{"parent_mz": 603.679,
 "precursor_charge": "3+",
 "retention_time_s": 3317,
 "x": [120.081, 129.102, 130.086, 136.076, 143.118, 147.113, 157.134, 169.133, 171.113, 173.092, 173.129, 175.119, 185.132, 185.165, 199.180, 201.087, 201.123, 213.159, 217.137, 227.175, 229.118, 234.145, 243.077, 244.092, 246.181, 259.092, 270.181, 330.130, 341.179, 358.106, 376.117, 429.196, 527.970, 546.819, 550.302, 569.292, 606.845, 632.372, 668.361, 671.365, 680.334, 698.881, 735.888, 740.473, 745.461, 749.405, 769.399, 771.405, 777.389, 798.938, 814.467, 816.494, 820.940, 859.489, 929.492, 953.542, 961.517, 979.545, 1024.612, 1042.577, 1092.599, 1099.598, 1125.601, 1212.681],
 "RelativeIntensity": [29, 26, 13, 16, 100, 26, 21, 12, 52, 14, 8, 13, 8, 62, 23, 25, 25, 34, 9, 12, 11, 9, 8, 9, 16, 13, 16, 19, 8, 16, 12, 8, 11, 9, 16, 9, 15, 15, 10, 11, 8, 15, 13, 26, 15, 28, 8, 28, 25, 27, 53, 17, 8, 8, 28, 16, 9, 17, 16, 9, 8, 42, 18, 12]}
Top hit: IVVTGTLGDHAIAVLSSR
Certainty: near certain, 99%
Chemical formula: C79H137N23O25 | Explained intensity: 20% | Bond coverage: 8 of 17 | Observed mass: 1808.015 Da | Residues whose order the peaks leave open: I1-V2, G5-L7, G8-H10, A13-S17
Interpreted peaks:
| m/z | ion |
|---|---|
| 175.12 | y(1) |
| 185.17 | a(2) |
| 213.16 | b(2) |
| 632.37 | y(6) |
| 698.88 | y(14)²⁺ |
| 745.46 | y(7) |
| 749.41 | y(15)²⁺ |
| 798.94 | y(16)²⁺ |
| 816.49 | y(8) |
| 1125.60 | y(11) |

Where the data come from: The sample: organism: Metallosphaera javensis; material: whole cells; treatment: none (host monoculture). The protease used was trypsin. Note that the data were acquired on Orbitrap Exploris 480 with HCD fragmentation.